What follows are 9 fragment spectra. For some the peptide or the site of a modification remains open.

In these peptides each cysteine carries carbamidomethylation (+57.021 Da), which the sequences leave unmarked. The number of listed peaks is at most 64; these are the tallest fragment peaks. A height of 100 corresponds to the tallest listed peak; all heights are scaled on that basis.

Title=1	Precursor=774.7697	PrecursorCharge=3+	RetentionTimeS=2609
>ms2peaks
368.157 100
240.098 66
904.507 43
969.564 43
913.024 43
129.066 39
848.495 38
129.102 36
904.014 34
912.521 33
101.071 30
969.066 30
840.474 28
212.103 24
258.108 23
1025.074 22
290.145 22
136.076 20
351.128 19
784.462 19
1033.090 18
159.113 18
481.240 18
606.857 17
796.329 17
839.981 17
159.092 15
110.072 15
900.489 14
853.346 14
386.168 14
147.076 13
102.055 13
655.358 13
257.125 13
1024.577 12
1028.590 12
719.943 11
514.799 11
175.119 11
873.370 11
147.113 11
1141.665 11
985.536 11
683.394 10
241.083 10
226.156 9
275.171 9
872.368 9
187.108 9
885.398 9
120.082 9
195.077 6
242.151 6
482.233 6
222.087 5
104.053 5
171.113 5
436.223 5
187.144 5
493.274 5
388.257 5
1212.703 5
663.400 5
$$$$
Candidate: EQQLQQELLALKQQQQLQK, 0.90
Calculated monoisotopic mass: 2321.2703 Da
Precursor error: +7.3 ppm
Backbone bonds with an ion: 14 of 18
Species: Homo sapiens
Stretches of unproven order: E1-Q2
Peak assignments: [(101.071, "immonium Q"), (102.055, "a1"), (129.102, "y1-H2O"), (147.113, "y1"), (240.098, "b2-H2O"), (241.083, "b2-NH3"), (242.151, "internal QL"), (257.125, "internal QQ"), (258.108, "b2"), (275.171, "y2"), (368.157, "b3-H2O"), (386.168, "b3"), (388.257, "y3"), (481.240, "b4-H2O"), (482.233, "b4-NH3"), (514.799, "y8^2+"), (606.857, "y10^2+"), (663.400, "y11^2+"), (719.943, "y12^2+"), (784.462, "y13^2+"), (839.981, "y14-NH3^2+"), (848.495, "y14^2+"), (900.489, "y7"), (904.014, "y15-NH3^2+"), (912.521, "y15^2+"), (913.024, "y15^2+ M+1"), (969.066, "y16^2+"), (969.564, "y16^2+ M+1"), (1024.577, "b17^2+"), (1025.074, "b17^2+ M+1"), (1028.590, "y8"), (1033.090, "y17^2+"), (1141.665, "y9"), (1212.703, "y10")]

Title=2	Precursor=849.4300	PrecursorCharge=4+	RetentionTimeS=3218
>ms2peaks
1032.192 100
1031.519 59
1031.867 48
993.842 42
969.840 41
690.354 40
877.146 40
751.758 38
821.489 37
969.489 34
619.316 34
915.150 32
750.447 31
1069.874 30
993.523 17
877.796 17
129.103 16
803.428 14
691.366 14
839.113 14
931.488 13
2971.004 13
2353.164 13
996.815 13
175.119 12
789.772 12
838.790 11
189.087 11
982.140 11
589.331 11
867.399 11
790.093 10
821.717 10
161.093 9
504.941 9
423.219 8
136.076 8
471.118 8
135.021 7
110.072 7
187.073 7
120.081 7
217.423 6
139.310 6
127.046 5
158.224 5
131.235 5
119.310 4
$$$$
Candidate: TSIDAYDNFDN(+0.98)ISLAQRLEKHELIEFRR, 0.35 or TSIDAYDN(+0.98)FDNISLAQRLEKHELIEFRR, 0.30 or TSIDAYDNFDNISLAQ(+0.98)RLEKHELIEFRR, 0.20 or another sequence or form, 0.15
Species: Homo sapiens
Peak assignments for the leading candidate: [(110.072, "immonium H"), (120.081, "immonium F"), (136.076, "immonium Y"), (161.093, "a2"), (175.119, "y1"), (189.087, "b2"), (589.331, "y4-H2O"), (751.758, "y18^3+"), (790.093, "y19^3+"), (839.113, "y20^3+"), (877.146, "y21^3+"), (969.840, "y23^3+"), (993.523, "y24^3+"), (1031.867, "y25^3+")]

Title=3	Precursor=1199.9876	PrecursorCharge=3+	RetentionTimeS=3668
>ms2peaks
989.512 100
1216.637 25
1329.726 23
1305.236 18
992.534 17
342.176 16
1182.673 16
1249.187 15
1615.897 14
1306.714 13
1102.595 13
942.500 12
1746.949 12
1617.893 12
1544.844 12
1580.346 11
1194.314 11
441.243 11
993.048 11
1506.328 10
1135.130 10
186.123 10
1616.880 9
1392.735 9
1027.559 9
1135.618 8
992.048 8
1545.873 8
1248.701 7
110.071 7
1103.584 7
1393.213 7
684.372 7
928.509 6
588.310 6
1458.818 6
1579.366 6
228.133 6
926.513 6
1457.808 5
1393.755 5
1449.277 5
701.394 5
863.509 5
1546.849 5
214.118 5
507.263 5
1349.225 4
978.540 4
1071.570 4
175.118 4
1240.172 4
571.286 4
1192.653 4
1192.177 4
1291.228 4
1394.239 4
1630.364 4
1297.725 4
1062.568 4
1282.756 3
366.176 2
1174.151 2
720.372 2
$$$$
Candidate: NVQVFLISGGFRSIVEHVASKLNIPATNVFANR, 0.99
Calculated monoisotopic mass: 3596.9580 Da
Precursor error: -4.7 ppm
Backbone bonds with an ion: 20 of 32
Species: Homo sapiens
Stretches of unproven order: N1-V2, G9-V15, P25-T27, N28-V29, F30-N32
Peak assignments: [(110.071, "immonium H"), (175.118, "y1"), (186.123, "a2"), (214.118, "b2"), (228.133, "internal VQ"), (342.176, "b3"), (366.176, "internal VEH"), (441.243, "b4"), (507.263, "y4"), (571.286, "b5-NH3"), (588.310, "b5"), (684.372, "b6-NH3"), (701.394, "b6"), (720.372, "y6"), (926.513, "y17^2+"), (942.500, "b17^2+"), (989.512, "y9"), (992.048, "b18^2+"), (1027.559, "b19^2+"), (1062.568, "b20-NH3^2+"), (1102.595, "y10"), (1135.130, "b21^2+"), (1182.673, "b22-H2O^2+"), (1194.314, "parent-NH3^3+"), (1216.637, "y11"), (1240.172, "b23-NH3^2+"), (1248.701, "b23^2+"), (1305.236, "b24^2+"), (1329.726, "y12"), (1349.225, "y25^2+"), (1392.735, "y26^2+"), (1449.277, "y27^2+"), (1457.808, "y13"), (1458.818, "y13 M+1"), (1544.844, "y14"), (1579.366, "y29^2+"), (1615.897, "y15"), (1617.893, "b15"), (1746.949, "b16")]

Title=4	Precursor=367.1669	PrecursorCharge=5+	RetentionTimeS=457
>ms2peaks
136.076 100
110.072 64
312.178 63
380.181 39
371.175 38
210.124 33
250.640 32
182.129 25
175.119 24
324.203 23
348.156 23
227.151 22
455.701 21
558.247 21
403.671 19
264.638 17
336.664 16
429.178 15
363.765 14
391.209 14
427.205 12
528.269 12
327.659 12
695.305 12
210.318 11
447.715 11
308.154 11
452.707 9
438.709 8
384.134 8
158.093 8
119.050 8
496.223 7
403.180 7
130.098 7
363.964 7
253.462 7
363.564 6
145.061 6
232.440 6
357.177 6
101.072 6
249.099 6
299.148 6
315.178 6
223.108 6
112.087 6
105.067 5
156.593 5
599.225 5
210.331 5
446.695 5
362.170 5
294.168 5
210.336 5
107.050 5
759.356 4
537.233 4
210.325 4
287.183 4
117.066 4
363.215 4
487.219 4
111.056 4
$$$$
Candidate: RFSHSGSYSQHMN(+0.98)HR, 0.99
Calculated monoisotopic mass: 1830.7968 Da
Precursor error: +0.7 ppm
Backbone bonds with an ion: 11 of 14
Stretches of unproven order: R1-S3, S9-Q10
Peak assignments: [(101.072, "immonium Q"), (110.072, "immonium H"), (112.087, "immonium R-NH3"), (117.066, "internal SG-CO"), (136.076, "immonium Y"), (145.061, "internal SG"), (156.593, "y2^2+"), (158.093, "y1-NH3"), (175.119, "y1"), (232.440, "y5^3+"), (264.638, "b4^2+"), (294.168, "y2-H2O"), (299.148, "b5-H2O^2+"), (308.154, "b5^2+"), (312.178, "y2"), (327.659, "b6-H2O^2+"), (336.664, "b6^2+"), (348.156, "y5^2+"), (363.215, "a3"), (363.564, "parent-H2O^5+"), (363.765, "parent-NH3^5+"), (363.964, "parent-NH3^5+ M+1"), (371.175, "b7-H2O^2+"), (380.181, "b7^2+"), (384.134, "internal HMN(+0.98)"), (391.209, "b3"), (403.671, "y6-NH3^2+"), (427.205, "y3"), (446.695, "y7-H2O^2+"), (452.707, "b8-H2O^2+"), (455.701, "y7^2+"), (496.223, "b9-H2O^2+"), (528.269, "b4"), (537.233, "y8^2+"), (558.247, "y4"), (695.305, "y5"), (759.356, "b7")]

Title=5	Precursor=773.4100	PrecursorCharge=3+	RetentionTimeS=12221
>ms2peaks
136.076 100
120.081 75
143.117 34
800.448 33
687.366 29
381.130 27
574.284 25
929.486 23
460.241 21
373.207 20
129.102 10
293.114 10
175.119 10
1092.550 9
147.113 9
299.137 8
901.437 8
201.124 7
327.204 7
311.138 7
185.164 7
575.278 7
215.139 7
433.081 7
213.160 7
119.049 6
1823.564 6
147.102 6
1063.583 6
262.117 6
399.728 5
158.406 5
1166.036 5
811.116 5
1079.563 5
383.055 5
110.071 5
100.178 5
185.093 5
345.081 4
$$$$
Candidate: LGLALNFSVFYYEILNSPEK picked at isotope +1, 0.85 or another sequence or form, 0.15
Calculated monoisotopic mass: 2316.2042 Da
Backbone bonds with an ion: 8 of 19
Stretches of unproven order: L1-Y11, P18-E19
Peak assignments: [(120.081, "immonium F"), (129.102, "y1-H2O"), (136.076, "immonium Y"), (143.117, "a2"), (147.113, "y1"), (185.093, "internal SP"), (262.117, "internal NF"), (293.114, "internal YE"), (311.138, "internal FY"), (373.207, "y3"), (460.241, "y4"), (574.284, "y5"), (687.366, "y6"), (800.448, "y7"), (929.486, "y8"), (1092.550, "y9")]

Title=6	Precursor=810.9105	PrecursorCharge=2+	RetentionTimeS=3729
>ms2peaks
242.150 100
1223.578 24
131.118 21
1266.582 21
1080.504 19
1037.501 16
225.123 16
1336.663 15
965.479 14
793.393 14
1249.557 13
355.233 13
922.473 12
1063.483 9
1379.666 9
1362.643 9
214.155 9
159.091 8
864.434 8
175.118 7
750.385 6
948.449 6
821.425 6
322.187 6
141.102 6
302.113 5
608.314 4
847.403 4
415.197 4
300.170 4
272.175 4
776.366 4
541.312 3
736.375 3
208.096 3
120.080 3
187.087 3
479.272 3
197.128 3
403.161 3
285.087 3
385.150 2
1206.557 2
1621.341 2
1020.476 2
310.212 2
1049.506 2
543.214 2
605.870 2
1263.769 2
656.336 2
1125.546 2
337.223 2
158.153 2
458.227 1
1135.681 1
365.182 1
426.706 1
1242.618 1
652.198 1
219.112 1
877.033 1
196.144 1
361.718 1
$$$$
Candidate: IQLWDTAGQER(+0.98)FR, 0.40 or LQIWDTAGQ(+0.98)ERFR, 0.35 or LQLWDTAGQ(+0.98)ERFR, 0.15 or IQLWDTAGQ(+0.98)ERFR, 0.05
Peak assignments for the leading candidate: [(120.080, "immonium F"), (159.091, "immonium W"), (175.118, "y1"), (214.155, "a2"), (225.123, "b2-NH3"), (242.150, "b2"), (272.175, "internal LW-CO"), (300.170, "internal LW"), (302.113, "internal WD"), (322.187, "y2"), (337.223, "b3-H2O"), (355.233, "b3"), (385.150, "internal WDT-H2O"), (403.161, "internal WDT"), (415.197, "internal LWD"), (479.272, "y3"), (541.312, "b4"), (608.314, "y4"), (656.336, "b5"), (736.375, "y5"), (776.366, "y6-NH3"), (793.393, "y6"), (847.403, "y7-NH3"), (864.434, "y7"), (948.449, "y8-NH3"), (965.479, "y8"), (1063.483, "y9-NH3"), (1080.504, "y9"), (1249.557, "y10-NH3"), (1266.582, "y10"), (1362.643, "y11-NH3"), (1379.666, "y11")]

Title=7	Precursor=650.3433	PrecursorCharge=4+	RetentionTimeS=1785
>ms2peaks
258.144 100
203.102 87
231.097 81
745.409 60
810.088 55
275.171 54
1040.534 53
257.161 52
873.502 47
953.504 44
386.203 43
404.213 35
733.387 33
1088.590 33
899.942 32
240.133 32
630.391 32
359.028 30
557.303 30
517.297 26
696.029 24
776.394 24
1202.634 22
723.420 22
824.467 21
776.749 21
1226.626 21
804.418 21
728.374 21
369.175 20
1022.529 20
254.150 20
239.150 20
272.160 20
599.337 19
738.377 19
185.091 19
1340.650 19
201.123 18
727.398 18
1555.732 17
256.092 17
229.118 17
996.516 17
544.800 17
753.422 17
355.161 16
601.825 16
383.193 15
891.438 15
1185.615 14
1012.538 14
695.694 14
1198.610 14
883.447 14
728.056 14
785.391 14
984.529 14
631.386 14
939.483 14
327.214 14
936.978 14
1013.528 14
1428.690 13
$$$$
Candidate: AVTELGRPVAESWNSQKDLLEQK, 0.99
Calculated monoisotopic mass: 2597.3449 Da
Precursor error: -0.3 ppm
Backbone bonds with an ion: 14 of 22
Species: Homo sapiens
Stretches of unproven order: A1-V2, G6-P8, V9-E11, S12-W13, S15-Q16, D18-L19
Peak assignments: [(201.123, "internal VT"), (203.102, "internal TE-CO"), (229.118, "internal DL"), (231.097, "internal TE"), (254.150, "b3-H2O"), (257.161, "y2-H2O"), (258.144, "y2-NH3"), (272.160, "b3"), (275.171, "y2"), (327.214, "internal LGR"), (383.193, "b4-H2O"), (386.203, "y3-H2O"), (404.213, "y3"), (517.297, "y4"), (544.800, "y9^2+"), (601.825, "y10^2+"), (695.694, "y18^3+"), (696.029, "y18^3+ M+1"), (728.374, "y6-NH3"), (733.387, "y19^3+"), (738.377, "y12^2+"), (745.409, "y6"), (810.088, "y21^3+"), (824.467, "b8"), (873.502, "y7"), (984.529, "y8-NH3"), (1088.590, "y9"), (1185.615, "y10-NH3"), (1202.634, "y10"), (1226.626, "b22^2+")]

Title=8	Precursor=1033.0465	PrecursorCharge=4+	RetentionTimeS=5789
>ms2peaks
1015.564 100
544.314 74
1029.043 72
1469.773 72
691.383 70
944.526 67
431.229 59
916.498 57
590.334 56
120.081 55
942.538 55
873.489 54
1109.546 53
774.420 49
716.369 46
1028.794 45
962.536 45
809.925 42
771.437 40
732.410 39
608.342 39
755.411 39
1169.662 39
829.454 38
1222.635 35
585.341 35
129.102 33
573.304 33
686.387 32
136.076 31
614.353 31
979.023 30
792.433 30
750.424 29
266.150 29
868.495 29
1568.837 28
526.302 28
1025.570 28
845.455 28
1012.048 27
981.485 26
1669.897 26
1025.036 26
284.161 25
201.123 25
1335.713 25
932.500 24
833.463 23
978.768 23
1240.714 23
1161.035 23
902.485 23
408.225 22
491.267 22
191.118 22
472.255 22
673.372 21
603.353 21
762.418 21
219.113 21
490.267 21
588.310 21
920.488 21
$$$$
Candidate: FASFIDKVQFLEQQNKVLETKWNLLQQQTTTTSSK, 0.60 or another sequence or form, 0.40
Peak assignments: [(120.081, "immonium F"), (129.102, "y1-H2O"), (191.118, "a2"), (219.113, "b2"), (981.485, "y9"), (1028.794, "parent-NH3^4+"), (1029.043, "parent-NH3^4+ M+1"), (1109.546, "y10"), (1222.635, "y11"), (1335.713, "y12")]

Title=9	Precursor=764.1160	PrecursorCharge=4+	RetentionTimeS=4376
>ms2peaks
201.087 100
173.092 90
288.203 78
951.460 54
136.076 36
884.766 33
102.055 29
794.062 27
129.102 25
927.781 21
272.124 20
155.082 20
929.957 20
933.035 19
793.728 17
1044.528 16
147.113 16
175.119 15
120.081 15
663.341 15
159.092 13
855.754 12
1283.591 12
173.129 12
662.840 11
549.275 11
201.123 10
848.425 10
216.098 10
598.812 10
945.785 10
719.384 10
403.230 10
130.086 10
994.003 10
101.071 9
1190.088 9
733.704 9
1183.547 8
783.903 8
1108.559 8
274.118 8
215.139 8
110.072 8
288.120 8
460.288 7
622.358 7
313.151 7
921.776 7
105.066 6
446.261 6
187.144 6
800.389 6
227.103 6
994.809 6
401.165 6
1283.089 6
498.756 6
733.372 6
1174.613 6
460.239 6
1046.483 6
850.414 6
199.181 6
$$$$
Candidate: AEAESWYQTKYEELQVTAGRHGDDLR picked at isotope +1, 0.90
Calculated monoisotopic mass: 3051.4322 Da
Backbone bonds with an ion: 19 of 25
Stretches of unproven order: A1-E2, A18-D23
Peak assignments: [(101.071, "immonium Q"), (102.055, "immonium E"), (110.072, "immonium H"), (136.076, "immonium Y"), (159.092, "immonium W"), (173.092, "a2"), (173.129, "internal VT-CO"), (175.119, "y1"), (201.087, "b2"), (201.123, "internal VT"), (272.124, "b3"), (274.118, "internal SW"), (288.120, "internal AES"), (288.203, "y2"), (401.165, "b4"), (403.230, "y3"), (498.756, "y9^2+"), (549.275, "y10^2+"), (598.812, "y11^2+"), (662.840, "y12^2+"), (663.341, "y12^2+ M+1"), (719.384, "y13^2+"), (783.903, "y14^2+"), (793.728, "y20^3+"), (794.062, "y20^3+ M+1"), (848.425, "y15^2+"), (855.754, "y21^3+"), (884.766, "y22^3+"), (927.781, "y23^3+"), (929.957, "y16^2+"), (951.460, "y24^3+"), (994.003, "y17^2+"), (1044.528, "y18^2+"), (1108.559, "y19^2+"), (1190.088, "y20^2+")]

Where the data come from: Biological source: Homo sapiens. Proteins were proteolysed with trypsin. The fragmentation method was HCD.